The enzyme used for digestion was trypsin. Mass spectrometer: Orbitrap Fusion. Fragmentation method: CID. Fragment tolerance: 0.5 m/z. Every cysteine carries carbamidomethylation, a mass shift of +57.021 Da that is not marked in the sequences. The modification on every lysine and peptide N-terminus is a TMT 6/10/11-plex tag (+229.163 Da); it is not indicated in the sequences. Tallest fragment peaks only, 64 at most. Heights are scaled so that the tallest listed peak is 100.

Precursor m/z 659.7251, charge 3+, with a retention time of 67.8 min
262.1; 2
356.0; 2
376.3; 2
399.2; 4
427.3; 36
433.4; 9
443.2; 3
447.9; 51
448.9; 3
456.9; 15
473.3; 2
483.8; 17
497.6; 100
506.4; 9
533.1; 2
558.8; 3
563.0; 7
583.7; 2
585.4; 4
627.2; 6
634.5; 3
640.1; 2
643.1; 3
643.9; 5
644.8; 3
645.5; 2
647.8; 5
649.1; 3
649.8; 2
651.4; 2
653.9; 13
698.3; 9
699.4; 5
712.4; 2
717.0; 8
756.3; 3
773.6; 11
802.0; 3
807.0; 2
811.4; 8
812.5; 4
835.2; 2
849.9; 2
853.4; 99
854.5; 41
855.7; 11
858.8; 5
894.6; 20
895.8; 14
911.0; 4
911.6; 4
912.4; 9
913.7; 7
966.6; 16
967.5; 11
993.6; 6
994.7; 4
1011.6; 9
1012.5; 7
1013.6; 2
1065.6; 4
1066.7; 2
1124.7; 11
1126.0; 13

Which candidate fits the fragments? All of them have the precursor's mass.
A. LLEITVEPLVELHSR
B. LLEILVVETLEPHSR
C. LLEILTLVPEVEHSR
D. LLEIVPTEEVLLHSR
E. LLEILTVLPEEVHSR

The answer is E.

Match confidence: 99%
Marked peaks:
m/z 262.1: y2
m/z 399.2: y3
m/z 427.3: y7 2+
m/z 456.9: b6 2+
m/z 483.8: y8 2+
m/z 497.6: b7-H2O 2+
m/z 506.4: b7 2+
m/z 563.0: b8 2+
m/z 585.4: b3
m/z 627.2: y5
m/z 653.9: precursor-H2O 3+
m/z 698.3: b4
m/z 699.4: b4 M+1
m/z 756.3: y6
m/z 811.4: b5
m/z 812.5: b5 M+1
m/z 853.4: y7
m/z 854.5: y7 M+1
m/z 894.6: b6-H2O
m/z 895.8: b6-H2O M+1
m/z 912.4: b6
m/z 966.6: y8
m/z 967.5: y8 M+1
m/z 993.6: b7-H2O
m/z 994.7: b7-H2O M+1
m/z 1011.6: b7
m/z 1012.5: b7 M+1
m/z 1065.6: y9
m/z 1066.7: y9 M+1
m/z 1124.7: b8